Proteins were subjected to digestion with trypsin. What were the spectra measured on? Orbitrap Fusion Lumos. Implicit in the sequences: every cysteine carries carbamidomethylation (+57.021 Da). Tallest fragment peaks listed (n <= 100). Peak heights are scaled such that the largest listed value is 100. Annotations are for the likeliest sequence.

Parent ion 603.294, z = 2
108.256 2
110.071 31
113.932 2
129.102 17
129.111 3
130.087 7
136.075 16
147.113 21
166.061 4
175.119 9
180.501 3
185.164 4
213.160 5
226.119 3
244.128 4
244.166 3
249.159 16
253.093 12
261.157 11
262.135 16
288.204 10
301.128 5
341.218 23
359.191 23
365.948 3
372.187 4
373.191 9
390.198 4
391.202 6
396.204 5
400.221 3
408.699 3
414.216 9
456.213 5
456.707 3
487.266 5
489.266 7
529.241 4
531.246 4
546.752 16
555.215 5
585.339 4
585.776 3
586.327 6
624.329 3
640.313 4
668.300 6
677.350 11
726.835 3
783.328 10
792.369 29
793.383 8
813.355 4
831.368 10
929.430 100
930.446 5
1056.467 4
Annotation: y1 +K (147.113); y2 +D (262.135); y4 +NI (489.266); y6 +ST (677.350); y7 +D (792.369); y8 +H (929.430); y9^2 +Y (546.752); b3 +LYH (414.216); b4 +D (529.241); b7 +STN (831.368); y1-H2O (129.102); y1-NH3 (130.087); y2-H2O (244.128); y8-H2O^2 (456.213); y8-NH3^2 (456.707); b3-H2O (396.204); b7-H2O (813.355); a2 (249.159); HD internal (253.093); YH internal (301.128); H immonium (110.071); Y immonium (136.075)
Match: LYHDSTNIDK (99%)
Formula: C52H80N14O19 | Theoretical neutral mass: 1204.5724 Da | Bonds covered: 8 of 9 | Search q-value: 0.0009 | Order taken from the database: S5-T6